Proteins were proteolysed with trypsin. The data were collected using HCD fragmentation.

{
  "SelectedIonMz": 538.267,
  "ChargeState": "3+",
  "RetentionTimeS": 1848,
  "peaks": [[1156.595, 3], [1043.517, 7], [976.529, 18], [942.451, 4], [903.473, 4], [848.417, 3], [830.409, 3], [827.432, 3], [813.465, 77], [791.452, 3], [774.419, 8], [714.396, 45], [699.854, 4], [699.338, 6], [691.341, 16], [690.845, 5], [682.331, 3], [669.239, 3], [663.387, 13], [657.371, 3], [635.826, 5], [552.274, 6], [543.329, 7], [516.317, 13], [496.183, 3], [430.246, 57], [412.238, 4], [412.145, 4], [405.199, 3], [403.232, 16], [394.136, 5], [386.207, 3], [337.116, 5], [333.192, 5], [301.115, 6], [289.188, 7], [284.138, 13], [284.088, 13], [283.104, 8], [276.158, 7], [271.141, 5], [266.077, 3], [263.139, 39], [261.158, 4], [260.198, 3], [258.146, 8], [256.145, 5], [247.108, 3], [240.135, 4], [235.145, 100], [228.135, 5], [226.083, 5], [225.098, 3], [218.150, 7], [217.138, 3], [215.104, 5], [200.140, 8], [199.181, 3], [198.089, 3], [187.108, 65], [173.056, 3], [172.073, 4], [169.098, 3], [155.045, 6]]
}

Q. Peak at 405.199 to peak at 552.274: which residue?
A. The spacing of 147.075 matches phenylalanine (F), whose residue mass is 147.068.

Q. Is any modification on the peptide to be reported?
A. None to report.

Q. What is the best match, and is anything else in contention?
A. DVQNLTDKFFEEK
Probability correct: 99%

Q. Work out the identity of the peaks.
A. 276.16 y_2, 405.20 y_3, 552.27 y_4, 699.34 y_5, 827.43 y_6, 942.45 y_7, 1043.52 y_8, 1156.60 y_9, 635.83 y_10²⁺, 699.85 y_11²⁺, 215.10 b_2, 258.15 y_2-H2O, 690.85 y_11-H2O²⁺, 691.34 y_11-NH3²⁺, 187.11 a_2

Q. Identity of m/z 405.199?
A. mz=405.199; ion=y_3; description=the last 3 residues (EEK), charge 1+

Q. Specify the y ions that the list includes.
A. y2, y3, y4, y5, y6, y7, y8, y9, y10 and y11.

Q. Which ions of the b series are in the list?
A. b2.